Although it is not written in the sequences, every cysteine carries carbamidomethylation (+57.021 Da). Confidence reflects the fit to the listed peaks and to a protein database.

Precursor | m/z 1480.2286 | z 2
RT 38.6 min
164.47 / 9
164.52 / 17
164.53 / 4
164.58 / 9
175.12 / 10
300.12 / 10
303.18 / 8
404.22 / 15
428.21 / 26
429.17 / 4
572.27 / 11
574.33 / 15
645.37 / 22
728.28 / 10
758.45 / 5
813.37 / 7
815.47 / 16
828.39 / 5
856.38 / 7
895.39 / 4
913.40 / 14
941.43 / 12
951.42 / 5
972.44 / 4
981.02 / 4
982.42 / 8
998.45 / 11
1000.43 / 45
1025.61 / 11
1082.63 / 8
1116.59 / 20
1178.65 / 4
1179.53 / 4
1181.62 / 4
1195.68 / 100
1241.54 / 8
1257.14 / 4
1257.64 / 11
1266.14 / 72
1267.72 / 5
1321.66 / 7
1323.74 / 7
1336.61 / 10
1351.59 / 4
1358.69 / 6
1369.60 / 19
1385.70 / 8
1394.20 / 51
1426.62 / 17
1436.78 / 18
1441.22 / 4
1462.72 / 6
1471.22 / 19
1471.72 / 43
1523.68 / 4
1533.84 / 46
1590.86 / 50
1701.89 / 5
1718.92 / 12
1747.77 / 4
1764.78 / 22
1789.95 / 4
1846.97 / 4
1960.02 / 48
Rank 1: GDAGQP[+15.9949]GEKGSP[+15.9949]GAQGPP[+15.9949]GAP[+15.9949]GPLGIAGITGAR
Probability correct: 0.70
Other possibilities: none found
Observed mass: 2958.443 Da
Assignments: {"y1": 175.12, "int P[+15.9949]GE": 300.12, "y3": 303.18, "y4": 404.22, "int P[+15.9949]GEK": 428.21, "b5": 429.17, "int P[+15.9949]GEKGS": 572.27, "y6": 574.33, "y7": 645.37, "b8": 728.28, "y8": 758.45, "y9": 815.47, "a9": 828.39, "b9": 856.38, "b10-18": 895.39, "b10": 913.40, "a11": 972.44, "b11-18": 982.42, "b11": 1000.43, "y11": 1025.61, "y12": 1082.63, "y25^2+": 1116.59, "y13-17": 1178.65, "y13": 1195.68, "b14": 1241.54, "y28-18^2+": 1257.14, "y28-17^2+": 1257.64, "y28^2+": 1266.14, "y29-17^2+": 1321.66, "y15": 1323.74, "b15-18": 1351.59, "y30^2+": 1358.69, "b15": 1369.60, "y31-17^2+": 1385.70, "y31^2+": 1394.20, "b16": 1426.62, "y16": 1436.78, "precursor-18^2+": 1471.22, "precursor-17^2+": 1471.72, "b17": 1523.68, "y17": 1533.84, "y18": 1590.86, "y19-17": 1701.89, "y19": 1718.92, "b20-17": 1747.77, "b20": 1764.78, "y20": 1789.95, "y21": 1846.97, "y22": 1960.02}

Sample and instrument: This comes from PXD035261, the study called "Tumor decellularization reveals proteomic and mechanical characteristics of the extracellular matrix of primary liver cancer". The sample was taken from Homo sapiens. Protein digestion was performed with trypsin. The spectra come from Orbitrap Fusion Lumos, and fragmentation was by HCD.